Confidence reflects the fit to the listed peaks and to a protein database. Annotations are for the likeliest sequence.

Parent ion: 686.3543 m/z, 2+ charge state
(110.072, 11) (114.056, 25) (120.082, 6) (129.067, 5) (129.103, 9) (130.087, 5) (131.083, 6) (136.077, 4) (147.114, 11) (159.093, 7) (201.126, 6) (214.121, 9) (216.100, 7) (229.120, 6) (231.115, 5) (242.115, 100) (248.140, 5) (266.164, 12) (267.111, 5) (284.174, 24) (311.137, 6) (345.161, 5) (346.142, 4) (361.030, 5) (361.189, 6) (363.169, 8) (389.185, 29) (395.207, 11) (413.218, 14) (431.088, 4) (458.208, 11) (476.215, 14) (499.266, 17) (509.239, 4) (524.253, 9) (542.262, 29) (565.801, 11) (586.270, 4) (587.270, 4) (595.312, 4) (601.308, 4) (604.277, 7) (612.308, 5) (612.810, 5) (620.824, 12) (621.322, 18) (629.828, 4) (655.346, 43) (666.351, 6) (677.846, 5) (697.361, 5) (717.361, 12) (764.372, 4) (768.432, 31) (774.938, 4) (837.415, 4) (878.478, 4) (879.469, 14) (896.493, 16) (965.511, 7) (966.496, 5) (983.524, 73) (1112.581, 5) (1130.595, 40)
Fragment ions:
y(1) +K 147.114
y(2) +H 284.174
y(3) +E 413.218
y(4) +E 542.262
y(5) +L 655.346
y(6) +I 768.432
y(7) +Q 896.493
y(8) +S 983.524
y(9) +F 1130.595
y(9)++ 565.801
y(10)++ +Q 629.828
b(1) +(+42.01)-A 114.056
b(2) +Q 242.115
b(3) +F 389.185
b(4) +S 476.215
b(5) +Q 604.277
b(6) +I 717.361
y(1)-H2O 129.103
y(1)-NH3 130.087
y(2)-H2O 266.164
y(3)-H2O 395.207
y(4)-H2O 524.253
y(7)-H2O 878.478
y(7)-NH3 879.469
y(8)-H2O 965.511
y(8)-NH3 966.496
y(9)-H2O 1112.581
y(10)-H2O++ 620.824
y(10)-NH3++ 621.322
b(4)-H2O 458.208
b(5)-H2O 586.270
a(2) 214.121
a(3) 361.189
precursor-NH3++ 677.846
int SQ 216.100
int EH 267.111
int QFS-H2O 345.161
int QFS 363.169
int LEEH 509.239
Imm-H 110.072
Imm-F 120.082
Proposed sequence: (+42.01)-AQFSQILEEHK, 99%
Formula: C61H94N16O20; Calculated monoisotopic mass: 1370.6830 Da; Error: +8.0 ppm; Explained intensity: 85%; From protein: SH3 domain-binding protein 5-like (SH3BP5L, Q7L8J4); Residues: 230-240; Observed mass: 1370.694 Da; Order taken from the database: none

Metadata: Organism of origin: Homo sapiens. Digestion protease: trypsin. Fragmentation used: HCD.